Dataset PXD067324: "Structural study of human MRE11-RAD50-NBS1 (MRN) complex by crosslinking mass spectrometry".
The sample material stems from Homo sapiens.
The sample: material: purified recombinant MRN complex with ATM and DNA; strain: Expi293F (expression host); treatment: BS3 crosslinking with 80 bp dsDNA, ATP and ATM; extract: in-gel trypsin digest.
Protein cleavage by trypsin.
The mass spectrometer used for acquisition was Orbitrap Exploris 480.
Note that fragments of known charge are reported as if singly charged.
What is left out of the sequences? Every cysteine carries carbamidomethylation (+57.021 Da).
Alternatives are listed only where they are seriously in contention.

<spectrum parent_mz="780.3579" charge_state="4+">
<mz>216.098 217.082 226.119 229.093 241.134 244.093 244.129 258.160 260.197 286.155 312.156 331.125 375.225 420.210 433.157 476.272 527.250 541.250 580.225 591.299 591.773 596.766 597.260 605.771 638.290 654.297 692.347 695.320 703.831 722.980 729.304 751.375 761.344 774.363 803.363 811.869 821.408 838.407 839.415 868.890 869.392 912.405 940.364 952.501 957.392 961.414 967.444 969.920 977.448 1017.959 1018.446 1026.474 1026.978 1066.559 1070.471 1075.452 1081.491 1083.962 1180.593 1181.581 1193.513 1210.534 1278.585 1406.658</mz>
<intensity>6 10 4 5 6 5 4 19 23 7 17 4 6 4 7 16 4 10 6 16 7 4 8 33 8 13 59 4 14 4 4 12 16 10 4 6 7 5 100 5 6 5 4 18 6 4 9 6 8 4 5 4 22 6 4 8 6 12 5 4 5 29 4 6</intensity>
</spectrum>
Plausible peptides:
- N[Deamidated]KEQHLSENEPVDTNSDNNLFTDTDLK [0.85]
- NKEQ[Deamidated]HLSENEPVDTNSDNNLFTDTDLK [0.15]
The fragments leave the site open.
PTMs: deamidation on N1; Theoretical neutral mass: 3117.4011 Da; Mass error: +0.5 ppm; Matched intensity: 82%; Protein's organism: Homo sapiens
Annotation, assuming the first: 260.20 -> y2; 375.23 -> y3; 476.27 -> y4; 591.30 -> y5; 692.35 -> y6; 839.42 -> y7; 420.21 -> y7^2+; 952.50 -> y8; 1180.59 -> y10; 244.13 -> b2; 638.29 -> b5; 751.38 -> b6; 838.41 -> b7; 967.44 -> b8; 1081.49 -> b9; 541.25 -> b9^2+; 1210.53 -> b10; 605.77 -> b10^2+; 654.30 -> b11^2+; 1406.66 -> b12; 703.83 -> b12^2+; 761.34 -> b13^2+; 811.87 -> b14^2+; 868.89 -> b15^2+; 912.41 -> b16^2+; 969.92 -> b17^2+; 1083.96 -> b19^2+; 722.98 -> b19^3+; 821.41 -> y7-H2O; 1278.59 -> y11-NH3; 226.12 -> b2-H2O; 1193.51 -> b10-NH3; 596.77 -> b10-H2O^2+; 597.26 -> b10-NH3^2+; 695.32 -> b12-NH3^2+; 803.36 -> b14-NH3^2+; 961.41 -> b17-NH3^2+; 1075.45 -> b19-NH3^2+; 216.10 -> int(TN); 217.08 -> int(SE); 229.09 -> int(NN); 244.09 -> int(EN); 312.16 -> int(PVD); 331.13 -> int(SEN); 433.16 -> int(TDTD); 527.25 -> int(PVDTN); 869.39 -> b15^2+ isotope